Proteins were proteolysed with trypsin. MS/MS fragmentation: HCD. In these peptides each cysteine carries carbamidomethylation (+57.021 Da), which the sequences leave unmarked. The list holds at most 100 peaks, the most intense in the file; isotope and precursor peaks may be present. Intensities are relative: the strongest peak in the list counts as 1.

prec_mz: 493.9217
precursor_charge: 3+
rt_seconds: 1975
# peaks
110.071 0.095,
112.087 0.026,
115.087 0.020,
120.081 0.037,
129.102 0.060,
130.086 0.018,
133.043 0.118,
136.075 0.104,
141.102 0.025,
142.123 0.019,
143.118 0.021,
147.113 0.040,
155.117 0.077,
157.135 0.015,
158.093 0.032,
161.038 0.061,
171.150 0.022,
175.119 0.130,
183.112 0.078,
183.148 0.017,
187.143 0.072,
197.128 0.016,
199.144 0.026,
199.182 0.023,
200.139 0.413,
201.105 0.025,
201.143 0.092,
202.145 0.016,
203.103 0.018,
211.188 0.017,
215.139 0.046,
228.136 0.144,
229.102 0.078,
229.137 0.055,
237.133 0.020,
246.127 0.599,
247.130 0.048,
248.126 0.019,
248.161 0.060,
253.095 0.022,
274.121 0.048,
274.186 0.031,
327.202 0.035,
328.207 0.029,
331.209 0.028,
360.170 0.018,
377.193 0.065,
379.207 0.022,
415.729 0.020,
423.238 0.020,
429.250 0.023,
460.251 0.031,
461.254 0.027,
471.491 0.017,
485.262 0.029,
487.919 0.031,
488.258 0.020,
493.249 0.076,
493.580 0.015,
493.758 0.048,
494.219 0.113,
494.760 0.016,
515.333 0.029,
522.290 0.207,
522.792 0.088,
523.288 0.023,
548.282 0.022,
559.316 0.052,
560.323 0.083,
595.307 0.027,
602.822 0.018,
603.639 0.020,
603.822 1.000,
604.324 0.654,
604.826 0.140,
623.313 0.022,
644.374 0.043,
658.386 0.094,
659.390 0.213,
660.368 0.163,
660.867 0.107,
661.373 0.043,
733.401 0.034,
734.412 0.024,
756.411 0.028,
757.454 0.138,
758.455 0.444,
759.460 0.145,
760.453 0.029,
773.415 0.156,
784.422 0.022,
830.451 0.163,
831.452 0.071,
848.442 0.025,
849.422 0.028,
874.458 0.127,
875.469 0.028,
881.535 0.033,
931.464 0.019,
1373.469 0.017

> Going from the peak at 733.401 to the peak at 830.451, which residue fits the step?
They sit 97.050 apart, and that matches proline (P) (residue mass 97.053).

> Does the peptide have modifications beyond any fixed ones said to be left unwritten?
No modification to report.

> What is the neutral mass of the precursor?
1478.743 Da, where the mass equals 3 times (m/z − 1.00728).

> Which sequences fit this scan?
CIYGRPGGPVFTR - near certain, 99%

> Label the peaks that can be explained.
112.087 Imm-R-17; 120.081 Imm-F; 133.043 a1; 136.075 Imm-Y; 158.093 y1-17; 175.119 y1; 197.128 PV internal; 246.127 a2; 247.130 a2 M+1; 274.121 b2; 377.193 YGR internal; 415.729 y8^2+; 423.238 y3; 485.262 y9-17^2+; 487.919 prec-18^3+; 488.258 prec-18^3+ M+1; 522.290 y10^2+; 522.792 y10^2+ M+1; 595.307 y11-17^2+; 603.822 y11^2+; 604.324 y11^2+ M+1; 604.826 y11^2+ M+2; 660.368 y12^2+; 660.867 y12^2+ M+1; 661.373 y12^2+ M+2; 733.401 y7; 830.451 y8; 831.452 y8 M+1
Apparently also in the isolation window: NIVVVEGVR/2 at m/z 492.80, with 228.136 b2; 274.186 y2; 327.202 b3; 331.209 y3; 460.251 y4; 559.316 y5; 658.386 y6; 757.454 y7